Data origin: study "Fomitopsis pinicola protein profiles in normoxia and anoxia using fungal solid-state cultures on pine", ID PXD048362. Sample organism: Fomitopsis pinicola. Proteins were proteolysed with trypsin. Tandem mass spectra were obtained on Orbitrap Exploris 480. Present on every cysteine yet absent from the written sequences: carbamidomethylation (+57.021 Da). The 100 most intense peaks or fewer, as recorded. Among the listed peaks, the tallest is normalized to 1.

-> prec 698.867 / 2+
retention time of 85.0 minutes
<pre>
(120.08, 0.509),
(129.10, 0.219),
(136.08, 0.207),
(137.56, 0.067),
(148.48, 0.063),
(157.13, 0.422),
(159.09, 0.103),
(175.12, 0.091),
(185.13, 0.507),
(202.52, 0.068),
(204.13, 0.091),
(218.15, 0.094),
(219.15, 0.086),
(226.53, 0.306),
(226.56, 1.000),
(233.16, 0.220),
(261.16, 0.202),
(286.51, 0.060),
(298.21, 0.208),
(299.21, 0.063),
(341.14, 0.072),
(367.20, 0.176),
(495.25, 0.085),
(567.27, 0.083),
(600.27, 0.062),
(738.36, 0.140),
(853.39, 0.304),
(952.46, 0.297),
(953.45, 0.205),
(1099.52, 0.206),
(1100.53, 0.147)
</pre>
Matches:
#1 ALLFVN[Deamidated]GWQYGK [confident]
Modifications: deamidation on N6
Formula: C68H97N15O17
Calculated mass: 1395.7187 Da
Explained intensity: 65%
Bonds covered: 8 of 11
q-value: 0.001
Neutral mass: 1395.719 Da
Order not shown by the fragments: A1-L2, G7-W8, G11-K12
Peak annotations:
120.08 immonium F
185.13 b2
157.13 a2
853.39 y7
952.46 y8
233.16 internal-LF-CO
129.10 y1-H2O
298.21 b3
136.08 immonium Y
1099.52 y9
261.16 internal-LF
367.20 y3
1100.53 y9 13C
738.36 y6
159.09 immonium W
204.13 y2
495.25 y4
299.21 b3 13C